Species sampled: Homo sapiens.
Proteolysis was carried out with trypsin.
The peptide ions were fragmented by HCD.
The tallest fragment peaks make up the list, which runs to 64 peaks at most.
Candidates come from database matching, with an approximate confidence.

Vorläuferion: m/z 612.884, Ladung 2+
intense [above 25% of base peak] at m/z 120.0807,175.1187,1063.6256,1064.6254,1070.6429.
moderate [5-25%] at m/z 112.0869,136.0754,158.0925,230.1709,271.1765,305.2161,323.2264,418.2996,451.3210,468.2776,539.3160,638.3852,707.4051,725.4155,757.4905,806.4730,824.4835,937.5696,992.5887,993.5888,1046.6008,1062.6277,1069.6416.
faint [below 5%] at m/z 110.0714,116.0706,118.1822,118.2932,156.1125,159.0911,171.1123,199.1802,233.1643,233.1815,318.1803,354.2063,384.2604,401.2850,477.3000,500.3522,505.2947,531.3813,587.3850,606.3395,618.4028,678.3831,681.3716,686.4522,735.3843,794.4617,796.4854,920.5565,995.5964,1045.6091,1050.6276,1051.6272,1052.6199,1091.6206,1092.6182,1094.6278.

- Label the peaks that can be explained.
  175.12 y1 | 401.29 y3 | 500.35 y4 | 587.39 y5 | 686.45 y6 | 757.49 y7 | 468.28 b1 | 539.32 b2 | 638.39 b3 | 725.42 b4 | 824.48 b5 | 937.57 b6 | 158.09 y1-NH3 | 271.18 y2-NH3 | 384.26 y3-NH3 | 707.41 b4-H2O | 806.47 b5-H2O | 796.49 a5 | 112.09 R-NH3 immonium | 136.08 Y immonium | 305.22 tag ion

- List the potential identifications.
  {"(tmtpro)-YAVSVLLR": 0.99}